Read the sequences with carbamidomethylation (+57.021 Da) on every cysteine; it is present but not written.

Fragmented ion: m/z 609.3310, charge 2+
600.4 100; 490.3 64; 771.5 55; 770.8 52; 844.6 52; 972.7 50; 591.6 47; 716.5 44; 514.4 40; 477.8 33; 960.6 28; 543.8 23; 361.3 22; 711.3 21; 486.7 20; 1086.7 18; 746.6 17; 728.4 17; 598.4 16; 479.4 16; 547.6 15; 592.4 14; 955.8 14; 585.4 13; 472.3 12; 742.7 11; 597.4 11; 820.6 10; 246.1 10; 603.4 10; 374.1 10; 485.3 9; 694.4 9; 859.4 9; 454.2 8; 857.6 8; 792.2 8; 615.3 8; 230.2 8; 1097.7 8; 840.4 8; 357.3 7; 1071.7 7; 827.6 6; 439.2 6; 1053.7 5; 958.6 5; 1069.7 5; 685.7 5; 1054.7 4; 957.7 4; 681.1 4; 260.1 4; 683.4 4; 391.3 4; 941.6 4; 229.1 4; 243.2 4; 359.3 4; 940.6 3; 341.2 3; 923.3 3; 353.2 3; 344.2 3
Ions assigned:
600.4: precursor-H2O 2+
490.3: y4
844.6: y7
972.7: y8
716.5: y6
543.8: y9 2+
361.3: y3
486.7: y8 2+
1086.7: y9
728.4: b6
598.4: b5-NH3
585.4: y5-H2O
472.3: y4-H2O
597.4: b5-H2O
246.1: b2
603.4: y5
374.1: b3
485.3: b4-NH3
857.6: b7
615.3: b5
840.4: b7-NH3
357.3: b3-NH3
1071.7: b9
827.6: y7-NH3
1053.7: b9-H2O
958.6: b8
1069.7: y9-NH3
260.1: y2
941.6: b8-NH3
229.1: b2-NH3
243.2: y2-NH3
940.6: b8-H2O
344.2: y3-NH3
Ranked matches:
#1 MNQQLIETLK 99%
Modifications: none
Elemental formula: C52H92N14O17S
Calculated mass: 1216.6486 Da
Explained intensity: 55%
Taxon: Staphylococcus aureus
Neutral mass: 1216.647 Da
Order taken from the database: none

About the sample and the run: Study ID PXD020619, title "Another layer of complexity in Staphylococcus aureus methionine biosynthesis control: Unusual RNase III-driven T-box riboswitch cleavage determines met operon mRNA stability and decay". Sampled organism(s): Staphylococcus aureus subsp. aureus str. Newman. Conditions of this sample: strain: Newman; material: cells; medium: chemically defined medium without methionine; treatment: methionine addition after methionine deprivation; dose: 10 mM methionine. Protein cleavage by trypsin. Fragment m/z values are accurate only to about 0.5.